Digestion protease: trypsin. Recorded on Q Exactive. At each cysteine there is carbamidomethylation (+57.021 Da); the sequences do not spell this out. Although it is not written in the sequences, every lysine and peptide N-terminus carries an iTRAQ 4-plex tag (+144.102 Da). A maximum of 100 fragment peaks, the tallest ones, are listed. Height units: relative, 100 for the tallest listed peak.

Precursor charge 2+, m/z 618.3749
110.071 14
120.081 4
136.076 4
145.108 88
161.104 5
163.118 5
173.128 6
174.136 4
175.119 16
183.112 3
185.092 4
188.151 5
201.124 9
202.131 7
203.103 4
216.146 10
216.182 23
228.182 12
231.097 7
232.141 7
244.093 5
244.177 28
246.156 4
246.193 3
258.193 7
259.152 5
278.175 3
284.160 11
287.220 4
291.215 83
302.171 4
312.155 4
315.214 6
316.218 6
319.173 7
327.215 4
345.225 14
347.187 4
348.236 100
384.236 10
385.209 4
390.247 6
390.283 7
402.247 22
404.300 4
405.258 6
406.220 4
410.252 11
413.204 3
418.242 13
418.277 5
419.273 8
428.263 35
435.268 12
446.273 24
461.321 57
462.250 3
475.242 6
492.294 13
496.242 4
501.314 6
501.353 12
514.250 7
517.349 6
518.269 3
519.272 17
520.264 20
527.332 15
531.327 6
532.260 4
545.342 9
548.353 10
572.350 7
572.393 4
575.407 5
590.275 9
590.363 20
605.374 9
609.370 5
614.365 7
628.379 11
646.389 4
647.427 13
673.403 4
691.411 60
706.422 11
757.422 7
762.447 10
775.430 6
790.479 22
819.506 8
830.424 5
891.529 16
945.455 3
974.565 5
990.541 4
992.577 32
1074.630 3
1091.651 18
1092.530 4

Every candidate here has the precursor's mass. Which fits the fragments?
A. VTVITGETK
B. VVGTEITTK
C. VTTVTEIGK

The answer is C. A count of matched b and y ions gives 6 for A, 4 for B and 14 for C.

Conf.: 0.99
Explained peaks: whole tag at 145.108, TV-CO internal at 173.128, TV-H2O internal at 183.112, TT-H2O internal at 185.092, TV internal at 201.124, TT internal at 203.103, a1+ at 216.182, TE internal at 231.097, b1+ at 244.177, TTV-H2O internal at 284.160, y1+ at 291.215, TTV internal at 302.171, b2-H2O+ at 327.215, b2+ at 345.225, y2+ at 348.236, a3+ at 418.277, b3-H2O+ at 428.263, b3+ at 446.273, y3+ at 461.321, a4+ at 517.349, b4-H2O+ at 527.332, b4+ at 545.342, y4-H2O+ at 572.350, y4+ at 590.363, precursor-H2O++ at 609.370, b5-H2O+ at 628.379, b5+ at 646.389, y5-H2O+ at 673.403, y5+ at 691.411, b6-H2O+ at 757.422, b6+ at 775.430, y6+ at 790.479, y7+ at 891.529, y8-H2O+ at 974.565, y8+ at 992.577